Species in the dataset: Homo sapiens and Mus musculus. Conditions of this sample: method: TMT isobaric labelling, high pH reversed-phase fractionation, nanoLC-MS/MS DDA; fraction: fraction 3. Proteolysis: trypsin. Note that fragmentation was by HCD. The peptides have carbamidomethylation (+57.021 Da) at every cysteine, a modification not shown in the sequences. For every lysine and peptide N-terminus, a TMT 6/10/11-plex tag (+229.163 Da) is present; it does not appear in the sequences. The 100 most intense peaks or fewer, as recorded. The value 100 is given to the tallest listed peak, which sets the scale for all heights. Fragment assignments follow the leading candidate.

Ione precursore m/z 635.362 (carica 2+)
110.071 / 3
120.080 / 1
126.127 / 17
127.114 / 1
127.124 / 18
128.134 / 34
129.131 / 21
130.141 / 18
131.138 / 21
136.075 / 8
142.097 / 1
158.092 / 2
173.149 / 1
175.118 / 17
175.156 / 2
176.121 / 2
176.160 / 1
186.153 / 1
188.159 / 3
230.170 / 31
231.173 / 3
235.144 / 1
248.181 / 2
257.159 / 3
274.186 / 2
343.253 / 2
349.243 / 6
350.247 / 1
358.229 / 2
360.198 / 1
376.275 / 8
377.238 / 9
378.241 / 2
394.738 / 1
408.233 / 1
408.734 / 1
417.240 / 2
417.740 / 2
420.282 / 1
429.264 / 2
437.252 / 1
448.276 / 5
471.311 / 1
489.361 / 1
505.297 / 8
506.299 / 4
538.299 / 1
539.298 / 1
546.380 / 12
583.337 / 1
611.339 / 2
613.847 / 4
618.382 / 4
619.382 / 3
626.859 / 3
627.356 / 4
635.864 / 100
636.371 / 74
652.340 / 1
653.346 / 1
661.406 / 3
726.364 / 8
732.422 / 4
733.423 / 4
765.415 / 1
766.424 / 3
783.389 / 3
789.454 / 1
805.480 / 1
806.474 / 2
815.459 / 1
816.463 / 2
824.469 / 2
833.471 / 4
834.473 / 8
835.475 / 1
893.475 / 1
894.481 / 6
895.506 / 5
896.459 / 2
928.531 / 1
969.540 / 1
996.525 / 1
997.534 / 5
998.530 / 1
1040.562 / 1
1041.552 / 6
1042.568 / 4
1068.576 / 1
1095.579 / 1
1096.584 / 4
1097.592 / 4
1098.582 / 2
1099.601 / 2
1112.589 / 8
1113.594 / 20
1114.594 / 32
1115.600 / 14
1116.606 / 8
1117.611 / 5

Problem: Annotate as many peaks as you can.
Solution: 128.13 (reporter ion), 230.17 (intact tag), 129.13 (reporter ion), 131.14 (reporter ion), 130.14 (reporter ion), 127.12 (reporter ion), 126.13 (reporter ion), 175.12 (y1), 377.24 (b1), 136.08 (imm Y), 505.30 (b2), 349.24 (a1), 833.47 (b5), 732.42 (b4), 506.30 (b2 M+1), 618.38 (b3), 257.16 (y2-17), 231.17 (intact tag M+1), 158.09 (y1-17), 378.24 (b1 M+1), 176.12 (y1 M+1), 274.19 (y2), 996.53 (b6), 350.25 (a1 M+1), 893.48 (y7), 805.48 (a5), 815.46 (b5-18), 652.34 (y5), 437.25 (y3), 765.42 (y6), 538.30 (y4), 120.08 (imm F)

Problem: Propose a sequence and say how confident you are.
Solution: FQINTYVR
Conf.: very high, 99%

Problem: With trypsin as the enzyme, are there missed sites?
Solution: No site was missed.

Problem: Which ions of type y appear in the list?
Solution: y1, y2, y3, y4, y5, y6 and y7.